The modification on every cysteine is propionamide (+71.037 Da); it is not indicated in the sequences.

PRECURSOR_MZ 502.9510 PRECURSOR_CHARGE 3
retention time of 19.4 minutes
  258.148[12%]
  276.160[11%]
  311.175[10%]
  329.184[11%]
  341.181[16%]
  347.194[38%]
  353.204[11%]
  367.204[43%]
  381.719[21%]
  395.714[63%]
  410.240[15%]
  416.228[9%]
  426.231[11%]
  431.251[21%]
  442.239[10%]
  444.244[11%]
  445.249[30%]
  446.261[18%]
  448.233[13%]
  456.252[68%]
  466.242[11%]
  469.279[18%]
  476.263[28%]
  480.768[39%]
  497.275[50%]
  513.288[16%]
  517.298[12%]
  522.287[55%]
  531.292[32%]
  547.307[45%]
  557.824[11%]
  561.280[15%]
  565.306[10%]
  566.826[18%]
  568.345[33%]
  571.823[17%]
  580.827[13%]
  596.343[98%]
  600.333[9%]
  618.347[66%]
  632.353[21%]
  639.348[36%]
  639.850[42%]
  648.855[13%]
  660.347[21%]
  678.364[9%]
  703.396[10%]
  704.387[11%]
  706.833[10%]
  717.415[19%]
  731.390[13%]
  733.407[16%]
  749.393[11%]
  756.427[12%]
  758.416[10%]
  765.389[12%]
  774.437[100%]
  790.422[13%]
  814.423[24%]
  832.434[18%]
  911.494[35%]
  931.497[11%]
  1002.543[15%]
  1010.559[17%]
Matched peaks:
  347.194 y3
  446.261 y4
  547.307 y5
  618.347 y6
  717.415 y7
  774.437 y8
  911.494 y9
  456.252 y9++
  1010.559 y10
  639.348 y13++
  703.396 y14++
  341.181 b3
  497.275 b5
  596.343 b6
  733.407 b7
  367.204 b7++
  790.422 b8
  395.714 b8++
  445.249 b9++
  480.768 b10++
  531.292 b11++
  580.827 b12++
  258.148 y2-H2O
  329.184 y3-H2O
  600.333 y6-H2O
  756.427 y8-H2O
  522.287 b11-H2O++
  571.823 b12-H2O++
  469.279 a5
  568.345 a6
  639.850 y13++ isotope
Top candidate: TKE(-h2o)GVVHGVATVAEK
ID confidence: 0.85
Competing matches: anything else [0.15]
Precursor mass error: +7.3 ppm
Share of listed intensity explained: 70%
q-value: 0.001
Order not shown by the fragments: G4-V5, A13-K15

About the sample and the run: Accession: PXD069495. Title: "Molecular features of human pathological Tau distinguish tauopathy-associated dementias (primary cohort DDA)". Sample source (organism): Homo sapiens. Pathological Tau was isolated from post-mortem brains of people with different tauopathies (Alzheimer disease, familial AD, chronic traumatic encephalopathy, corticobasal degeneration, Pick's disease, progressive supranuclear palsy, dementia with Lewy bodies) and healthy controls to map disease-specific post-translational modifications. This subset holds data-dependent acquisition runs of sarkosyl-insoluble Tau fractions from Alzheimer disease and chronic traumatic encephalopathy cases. Conditions of this sample: material: cerebral cortex; clinical group: Alzheimer disease; extract: sarkosyl-insoluble fraction. The peptides result from digestion with trypsin. The measurements were made on timsTOF Pro.